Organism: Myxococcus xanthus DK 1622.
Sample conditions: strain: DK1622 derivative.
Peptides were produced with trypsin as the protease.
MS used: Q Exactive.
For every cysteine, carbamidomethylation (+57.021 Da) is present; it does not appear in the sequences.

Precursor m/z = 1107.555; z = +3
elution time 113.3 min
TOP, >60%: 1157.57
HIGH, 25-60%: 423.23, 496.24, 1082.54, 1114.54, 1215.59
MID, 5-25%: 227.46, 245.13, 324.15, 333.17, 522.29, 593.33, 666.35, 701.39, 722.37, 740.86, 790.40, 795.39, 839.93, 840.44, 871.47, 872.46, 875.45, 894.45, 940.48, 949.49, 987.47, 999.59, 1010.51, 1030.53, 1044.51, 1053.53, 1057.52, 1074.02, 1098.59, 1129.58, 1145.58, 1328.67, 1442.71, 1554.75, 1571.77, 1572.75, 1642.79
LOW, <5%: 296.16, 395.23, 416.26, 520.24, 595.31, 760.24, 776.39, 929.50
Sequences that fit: {"FPYQVNTHGLPPEVVAENLTGYVEAVYGEK": "almost certain, 99%"}
Elemental formula: C153H226N36O47
Explained intensity: 81%
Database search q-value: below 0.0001
Taxon: Myxococcus xanthus
Identified fragments:
b10	1157.57
y11	1215.59
y10	1114.54
y4	496.24
y20++	1082.54
internal PPEV	423.23
b14++	790.40
b13++	740.86
internal PPEVV	522.29
y12	1328.67
y15	1642.79
y13	1442.71
internal PPE	324.15
b15++	839.93
y8	894.45
y9	1057.52
y7	795.39
y14	1571.77
b9	1044.51
a10	1129.58
internal PPEVVA	593.33
y3	333.17
y6	666.35
b16++	875.45
y20-NH3++	1074.02
b8	987.47
y14-NH3	1554.75
b2	245.13
b19++	1053.53
y5	595.31